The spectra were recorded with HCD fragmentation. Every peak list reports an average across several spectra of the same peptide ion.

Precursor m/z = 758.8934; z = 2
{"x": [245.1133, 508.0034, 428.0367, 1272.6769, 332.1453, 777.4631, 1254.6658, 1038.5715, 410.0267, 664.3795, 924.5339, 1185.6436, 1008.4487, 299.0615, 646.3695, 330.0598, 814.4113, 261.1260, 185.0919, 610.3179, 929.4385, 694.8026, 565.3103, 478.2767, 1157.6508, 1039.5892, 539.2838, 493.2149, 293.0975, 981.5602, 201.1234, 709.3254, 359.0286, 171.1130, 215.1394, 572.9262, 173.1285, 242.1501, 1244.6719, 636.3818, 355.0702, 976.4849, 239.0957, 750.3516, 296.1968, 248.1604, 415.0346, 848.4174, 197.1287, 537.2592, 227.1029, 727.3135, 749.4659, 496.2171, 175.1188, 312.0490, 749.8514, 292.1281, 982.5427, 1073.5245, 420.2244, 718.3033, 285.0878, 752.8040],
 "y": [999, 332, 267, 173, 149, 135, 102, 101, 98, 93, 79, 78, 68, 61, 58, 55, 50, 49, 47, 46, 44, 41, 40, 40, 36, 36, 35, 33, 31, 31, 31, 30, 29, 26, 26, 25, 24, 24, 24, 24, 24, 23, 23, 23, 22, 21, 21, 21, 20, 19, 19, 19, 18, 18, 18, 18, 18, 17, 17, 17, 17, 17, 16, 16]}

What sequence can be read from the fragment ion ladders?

The 2+ precursor at m/z 758.8934 corresponds to a neutral mass of 1515.772 Da.

The b ions, taken from the N-terminus, build up from a proton (1.007):
b2 171.1130: +170.1057 = tentatively A + V, or G + L/I, order unknown
b3 242.1501: +71.0371 = A
b5 478.2767: +236.1266 = tentatively H + V, order unknown
b6 565.3103: +87.0336 = S
b7 664.3795: +99.0692 = V
b8 777.4631: +113.0836 = L/I
b9 924.5339: +147.0708 = F
b10 981.5602: +57.0263 = G
b11 1038.5715: +57.0113 = G
b12 1185.6436: +147.0721 = F
b13 1272.6769: +87.0333 = S
What is left from the last b ion to MH+ less water: 226.09 = tentatively E + P, order unknown

Sequence with mass gaps: [170.1057]A[236.1266]SVLFGGFS[226.09]. Each L may be isoleucine.

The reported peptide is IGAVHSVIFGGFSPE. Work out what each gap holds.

170.1057 = IG (calculated 170.106)
236.1266 = VH (calculated 236.127)
226.09 = PE (calculated 226.095)
The peptide's calculated mass is 1515.772 Da.

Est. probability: 99%
Peak assignments: 245.11 y(2), 332.15 y(3), 171.11 b(2), 242.15 b(3), 478.28 b(5), 565.31 b(6), 664.38 b(7), 777.46 b(8), 924.53 b(9), 981.56 b(10), 1038.57 b(11), 1185.64 b(12), 1272.68 b(13), 227.10 y(2)-H2O, 646.37 b(7)-H2O, 1254.67 b(13)-H2O, 636.38 a(7), 749.47 a(8), 1157.65 a(12), 1244.67 a(13), 185.09 SP internal, 292.13 GFS internal, 1039.59 b(11) isotope